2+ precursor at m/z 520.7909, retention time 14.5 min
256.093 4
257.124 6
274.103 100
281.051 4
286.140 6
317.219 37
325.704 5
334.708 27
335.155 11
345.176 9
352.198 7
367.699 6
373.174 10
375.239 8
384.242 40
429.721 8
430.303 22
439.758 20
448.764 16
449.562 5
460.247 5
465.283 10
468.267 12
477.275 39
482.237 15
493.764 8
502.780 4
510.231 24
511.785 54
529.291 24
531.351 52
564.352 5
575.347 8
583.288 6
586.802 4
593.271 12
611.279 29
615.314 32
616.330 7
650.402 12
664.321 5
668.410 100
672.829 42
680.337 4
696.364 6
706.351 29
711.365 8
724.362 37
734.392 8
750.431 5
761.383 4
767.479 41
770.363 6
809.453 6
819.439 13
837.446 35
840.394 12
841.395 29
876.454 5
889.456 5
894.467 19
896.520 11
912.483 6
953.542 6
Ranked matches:
* SGEVHTLLGK, probability 99%
Formula: C45H77N13O15
Calculated monoisotopic mass: 1039.5662 Da
Mass error: +1.0 ppm
Cleavages seen: 9 of 9
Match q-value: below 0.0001
Protein match: Cell shape determination protein CcmA (MXAN_7475, Q1CVJ5)
Location: 28-37
Measured neutral mass: 1039.567 Da
Stretches of unproven order: none
Assigned peaks:
  668.410 y6
  274.103 b3
  511.785 parent-H2O(2+)
  531.351 y5
  767.479 y7
  384.242 y7(2+)
  477.275 y9(2+)
  317.219 y3
  724.362 b7
  837.446 b8
  611.279 b6
  706.351 b7-H2O
  334.708 y6(2+)
  510.231 b5
  430.303 y4
  439.758 y8-H2O(2+)
  894.467 b9
  448.764 y8(2+)
  482.237 a5
  819.439 b8-H2O
  468.267 y9-H2O(2+)
  593.271 b6-H2O
  650.402 y6-H2O
  896.520 y8
  373.174 b4
  465.283 int. HTLL
  345.176 a4
  375.239 y7-H2O(2+)
  352.198 int. HTL
  953.542 y9
  809.453 a8
  583.288 a6
  286.140 int. GEV
  696.364 a7
  876.454 b9-H2O
  325.704 y6-H2O(2+)
  256.093 b3-H2O

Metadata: The origin of the sample is Myxococcus xanthus DK 1622. Recorded for this sample: strain: DK1622 background; material: cells. Enzymatic digestion was performed using trypsin. Fragmentation was carried out by HCD, with Orbitrap Exploris 480 as the instrument.